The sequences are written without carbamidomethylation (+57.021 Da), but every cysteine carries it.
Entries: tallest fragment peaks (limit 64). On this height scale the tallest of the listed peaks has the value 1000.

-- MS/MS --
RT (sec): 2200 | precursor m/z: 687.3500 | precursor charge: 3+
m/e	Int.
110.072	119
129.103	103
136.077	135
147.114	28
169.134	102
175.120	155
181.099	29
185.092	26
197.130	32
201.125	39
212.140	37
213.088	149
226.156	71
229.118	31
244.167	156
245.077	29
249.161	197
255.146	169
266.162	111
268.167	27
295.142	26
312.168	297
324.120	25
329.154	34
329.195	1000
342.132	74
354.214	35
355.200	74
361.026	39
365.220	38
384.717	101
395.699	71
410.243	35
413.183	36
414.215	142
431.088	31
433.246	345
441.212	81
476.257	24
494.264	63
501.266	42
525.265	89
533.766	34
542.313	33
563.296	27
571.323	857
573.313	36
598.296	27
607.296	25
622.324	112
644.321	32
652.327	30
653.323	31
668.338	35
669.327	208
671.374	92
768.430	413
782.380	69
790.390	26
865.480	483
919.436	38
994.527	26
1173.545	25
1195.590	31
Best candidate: YIHKPTNPDEPPVAEQPK
Confidence: 90%
PTMs: none
Formula: C93H142N24O29
Calculated mass: 2059.0375 Da
Mass error: -4.5 ppm
Backbone bonds with an ion: 10 of 17
Protein: Centrosomal protein of 76 kDa (CEP76, Q8TAP6)
Taxon: Homo sapiens
Order not shown by the fragments: Y1-H3, P5-P8, V13-A14, E15-Q16
Identified fragments:
ion	m/z
immonium H	110.072
y1-H2O	129.103
immonium Y	136.077
y1	147.114
y2-H2O	226.156
y2	244.167
a2	249.161
int(PVA)	268.167
int(PDE-H2O)	324.120
int(PDE)	342.132
y3-H2O	354.214
y3-NH3	355.200
int(PPVA)	365.220
y7++	384.717
b3	414.215
y8++	433.246
b8++	476.257
int(PPVAE)	494.264
y4	501.266
b9-NH3++	525.265
b9++	533.766
b4	542.313
b10++	598.296
int(PPVAEQ)	622.324
y12-NH3++	652.327
y6	671.374
y7	768.430
y8	865.480
y9	994.527
b10	1195.590

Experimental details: This sample is of Homo sapiens origin. Peptides were produced with trypsin as the protease. The fragmentation method was HCD.